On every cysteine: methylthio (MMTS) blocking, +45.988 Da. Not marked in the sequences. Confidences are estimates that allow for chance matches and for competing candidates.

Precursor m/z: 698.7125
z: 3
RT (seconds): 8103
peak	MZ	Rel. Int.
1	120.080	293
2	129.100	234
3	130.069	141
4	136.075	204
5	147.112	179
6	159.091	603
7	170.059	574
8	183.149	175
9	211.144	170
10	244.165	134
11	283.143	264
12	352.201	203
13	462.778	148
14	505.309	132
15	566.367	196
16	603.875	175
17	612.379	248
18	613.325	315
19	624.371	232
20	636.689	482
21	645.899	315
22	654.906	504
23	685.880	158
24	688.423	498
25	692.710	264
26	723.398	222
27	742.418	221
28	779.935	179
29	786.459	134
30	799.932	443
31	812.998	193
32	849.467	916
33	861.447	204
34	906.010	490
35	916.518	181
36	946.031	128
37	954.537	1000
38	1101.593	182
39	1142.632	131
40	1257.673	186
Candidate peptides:
1) WPIVDLLDYNHQINLLK 0.90
Precursor mass error: -7.3 ppm
Explained intensity: 52%
Backbone bonds with an ion: 11 of 16
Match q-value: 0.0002
Observed mass: 2093.116 Da
Order taken from the database: Y9-I13
Assigned peaks:
954.537 y16++
849.467 y14++
159.091 immonium W
906.010 y15++
636.689 y16+++
799.932 y13++
692.710 parent-H2O+++
742.418 y12++
861.447 b14++
136.075 immonium Y
1257.673 y10
147.112 y1
183.149 int. PI-CO
211.144 int. PI
685.880 y11++
244.165 y4++
1142.632 y9
946.031 y16-NH3++

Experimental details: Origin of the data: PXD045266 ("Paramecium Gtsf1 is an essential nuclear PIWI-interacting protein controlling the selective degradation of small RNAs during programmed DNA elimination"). The sample is from Paramecium triaurelia. The peptides result from digestion with trypsin. Mass spectrometer: LTQ Orbitrap Elite.